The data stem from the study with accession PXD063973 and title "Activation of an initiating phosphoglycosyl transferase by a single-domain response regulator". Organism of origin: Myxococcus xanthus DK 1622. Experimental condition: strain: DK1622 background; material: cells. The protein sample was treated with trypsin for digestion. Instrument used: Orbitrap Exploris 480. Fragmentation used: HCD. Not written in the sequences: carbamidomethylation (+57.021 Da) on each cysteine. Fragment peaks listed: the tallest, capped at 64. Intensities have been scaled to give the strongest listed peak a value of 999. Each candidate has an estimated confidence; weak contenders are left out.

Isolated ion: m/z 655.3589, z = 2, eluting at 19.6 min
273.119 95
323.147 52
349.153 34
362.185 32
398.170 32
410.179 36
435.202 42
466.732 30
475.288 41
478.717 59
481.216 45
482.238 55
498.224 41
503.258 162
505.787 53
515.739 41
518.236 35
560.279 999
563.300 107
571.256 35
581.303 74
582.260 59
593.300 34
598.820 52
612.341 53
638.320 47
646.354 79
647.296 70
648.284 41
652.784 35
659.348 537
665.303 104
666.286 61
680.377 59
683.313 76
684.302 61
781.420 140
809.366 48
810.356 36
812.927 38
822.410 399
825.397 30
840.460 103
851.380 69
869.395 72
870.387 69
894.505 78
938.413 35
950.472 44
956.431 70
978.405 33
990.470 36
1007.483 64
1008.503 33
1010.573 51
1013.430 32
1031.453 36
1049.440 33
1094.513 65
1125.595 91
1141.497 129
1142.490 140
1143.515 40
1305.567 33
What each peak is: y4 (475.288) | y5 +H (612.341) | y7 +DL (840.460) | y9 +GL (1010.573) | y9 2+ (505.787) | y10 +D (1125.595) | y10 2+ (563.300) | y11 2+ +A (598.820) | precursor-H2O 2+ (646.354)
Candidate: LADGLDLHSQIK
Confidence: high, 90%
Error: -0.4 ppm
Bonds covered: 6 of 11
Observed mass: 1308.703 Da
Stretches of unproven order: G4-L5, D6-L7, S9-K12
Looks chimeric with: NAHSATTWSGQYVGGAEAR (3+), giving b3 (323.147) | b4 (410.179) | b5 (481.216) | y5 (503.258) | y6 (560.279) | b6 (582.260) | y7 (659.348) | b7 (683.313) | y8 (822.410) | b8 (869.395) | y9 (950.472) | b9 (956.431)